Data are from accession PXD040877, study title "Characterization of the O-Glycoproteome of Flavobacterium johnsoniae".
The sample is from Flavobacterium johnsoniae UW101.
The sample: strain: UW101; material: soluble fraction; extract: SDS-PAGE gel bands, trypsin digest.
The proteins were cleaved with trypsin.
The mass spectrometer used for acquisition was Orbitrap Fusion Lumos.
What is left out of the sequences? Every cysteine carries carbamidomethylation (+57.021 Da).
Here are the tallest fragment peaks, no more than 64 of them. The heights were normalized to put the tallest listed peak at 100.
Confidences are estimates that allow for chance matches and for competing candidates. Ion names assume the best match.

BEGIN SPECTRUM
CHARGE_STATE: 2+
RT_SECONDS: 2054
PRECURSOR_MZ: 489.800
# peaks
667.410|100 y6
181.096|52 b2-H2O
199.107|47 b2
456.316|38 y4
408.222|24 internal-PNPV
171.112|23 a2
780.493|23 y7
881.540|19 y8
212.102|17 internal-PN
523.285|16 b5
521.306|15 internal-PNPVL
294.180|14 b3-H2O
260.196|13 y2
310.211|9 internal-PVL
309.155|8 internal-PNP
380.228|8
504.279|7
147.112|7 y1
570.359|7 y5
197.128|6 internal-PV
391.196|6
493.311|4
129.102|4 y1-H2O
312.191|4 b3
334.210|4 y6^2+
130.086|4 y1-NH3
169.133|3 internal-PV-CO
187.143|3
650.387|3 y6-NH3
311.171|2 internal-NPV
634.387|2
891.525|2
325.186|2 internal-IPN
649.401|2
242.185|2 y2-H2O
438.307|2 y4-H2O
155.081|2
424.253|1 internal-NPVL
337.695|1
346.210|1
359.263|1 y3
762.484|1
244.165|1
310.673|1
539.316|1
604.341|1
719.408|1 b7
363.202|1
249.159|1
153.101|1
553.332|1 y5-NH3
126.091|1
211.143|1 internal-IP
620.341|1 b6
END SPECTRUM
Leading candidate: PTIPNPVLK [0.99]
Formula: C46H79N11O12 | Calculated monoisotopic mass: 977.5910 Da | Explained intensity: 90% | Bonds covered: 8 of 8 | Protein match: SprB (sprB, A1E5U5) | Protein positions: 70-78 | Organism: Flavobacterium johnsoniae | Termini: one end was not made by the enzyme | Stretches of unproven order: none